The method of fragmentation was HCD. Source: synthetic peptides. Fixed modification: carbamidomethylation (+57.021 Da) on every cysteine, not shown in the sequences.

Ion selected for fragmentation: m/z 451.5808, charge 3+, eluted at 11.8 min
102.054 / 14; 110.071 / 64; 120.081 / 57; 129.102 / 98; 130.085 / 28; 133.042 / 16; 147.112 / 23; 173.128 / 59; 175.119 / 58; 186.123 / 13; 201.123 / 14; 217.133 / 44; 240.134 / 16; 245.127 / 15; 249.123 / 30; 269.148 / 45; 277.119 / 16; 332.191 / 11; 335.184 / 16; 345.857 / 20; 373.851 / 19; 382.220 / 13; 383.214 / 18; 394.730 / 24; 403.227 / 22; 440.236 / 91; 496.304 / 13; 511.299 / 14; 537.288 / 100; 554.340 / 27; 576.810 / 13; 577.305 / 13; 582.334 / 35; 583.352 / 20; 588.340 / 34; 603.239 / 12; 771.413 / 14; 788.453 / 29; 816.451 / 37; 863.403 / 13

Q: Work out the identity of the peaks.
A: 175.119 = y1; 383.214 = y3; 440.236 = y4; 537.288 = y5; 269.148 = y5++; 576.810 = y11++; 201.123 = b2; 511.299 = b5; 582.334 = b6; 816.451 = b8; 240.134 = b3-H2O; 173.128 = a2; 554.340 = a6; 788.453 = a8; 382.220 = internal-GPRA; 110.071 = Imm-H

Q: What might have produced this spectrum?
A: SLGPRAPHPGAHR
Match probability: 0.99